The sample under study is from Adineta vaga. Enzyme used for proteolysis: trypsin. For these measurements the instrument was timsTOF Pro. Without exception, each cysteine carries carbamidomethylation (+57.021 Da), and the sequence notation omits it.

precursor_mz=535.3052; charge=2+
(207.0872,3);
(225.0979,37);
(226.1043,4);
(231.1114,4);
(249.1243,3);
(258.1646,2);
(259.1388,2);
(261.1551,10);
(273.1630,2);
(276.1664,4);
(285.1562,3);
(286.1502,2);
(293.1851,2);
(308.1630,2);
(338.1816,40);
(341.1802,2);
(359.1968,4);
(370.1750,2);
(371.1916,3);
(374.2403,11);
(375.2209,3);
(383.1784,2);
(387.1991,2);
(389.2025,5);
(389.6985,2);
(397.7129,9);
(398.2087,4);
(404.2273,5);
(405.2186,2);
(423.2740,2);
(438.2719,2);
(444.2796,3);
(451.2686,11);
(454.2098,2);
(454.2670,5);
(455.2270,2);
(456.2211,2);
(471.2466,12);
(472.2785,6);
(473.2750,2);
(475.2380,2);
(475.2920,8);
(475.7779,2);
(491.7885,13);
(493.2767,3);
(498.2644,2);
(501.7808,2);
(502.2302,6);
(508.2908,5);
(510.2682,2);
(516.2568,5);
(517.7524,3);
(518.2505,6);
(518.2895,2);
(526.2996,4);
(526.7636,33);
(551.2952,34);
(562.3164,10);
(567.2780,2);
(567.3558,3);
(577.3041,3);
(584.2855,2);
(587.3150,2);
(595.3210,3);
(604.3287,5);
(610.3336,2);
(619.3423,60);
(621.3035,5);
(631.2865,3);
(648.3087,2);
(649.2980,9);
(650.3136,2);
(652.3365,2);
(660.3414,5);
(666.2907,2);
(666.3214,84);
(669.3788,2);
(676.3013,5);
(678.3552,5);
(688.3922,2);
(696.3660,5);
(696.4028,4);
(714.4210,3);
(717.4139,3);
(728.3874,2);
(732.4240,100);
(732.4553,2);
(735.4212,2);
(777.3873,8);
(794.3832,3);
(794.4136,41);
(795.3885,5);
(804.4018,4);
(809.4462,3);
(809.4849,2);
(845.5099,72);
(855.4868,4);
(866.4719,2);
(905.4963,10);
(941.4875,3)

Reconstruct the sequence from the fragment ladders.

Neutral precursor mass: 1068.596 Da, from m/z 535.3052 at charge 2+.

The y series is read from the C-terminus and starts from water plus a proton (19.018):
y 261.1551: +242.1373 = perhaps E + L/I, or K + N (order unknown)
y 374.2403: +113.0852 = L/I
y 475.2920: +101.0517 = T
y 562.3164: +87.0244 = S
y 619.3423: +57.0259 = G
y 732.4240: +113.0817 = L/I
y 845.5099: +113.0859 = L/I
Beyond the last y ion, up to the whole peptide (MH+): 224.09 = perhaps H + S (order unknown)

From a start of one proton (1.007), the b ions read from the N-terminal end:
b2 225.0979: +224.0906 = perhaps H + S (order unknown)
b3 338.1816: +113.0837 = L/I
b4 451.2686: +113.0870 = L/I
b5 508.2908: +57.0222 = G
b6 595.3210: +87.0302 = S
b7 696.3660: +101.0450 = T
b8 809.4462: +113.0802 = L/I
b9 866.4719: +57.0257 = G
Step from the final b ion to the whole peptide (MH+ - H2O): 185.12 = perhaps G + K (order unknown)

These steps get as far as <gap 224.0906>LLGSTLG<gap 185.12>, leaving the gaps open. L is written for L/I.

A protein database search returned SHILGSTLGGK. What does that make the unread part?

SH weighs 224.091, for the gap of 224.0906.
GK weighs 185.116, for the gap of 185.12.
Peptide mass: 1068.593 Da (calculated).

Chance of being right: 99%
Ions assigned:
b2-18	207.09
b2	225.10
y3	261.16
b3	338.18
y4	374.24
a4	423.27
b4	451.27
y5	475.29
y10^2	491.79
b5	508.29
parent-18^2	526.30
y6	562.32
b6-18	577.30
b6	595.32
y7	619.34
b7-18	678.36
b7	696.37
y8-18	714.42
y8	732.42
b8	809.45
y9	845.51
b9	866.47
b10-18	905.50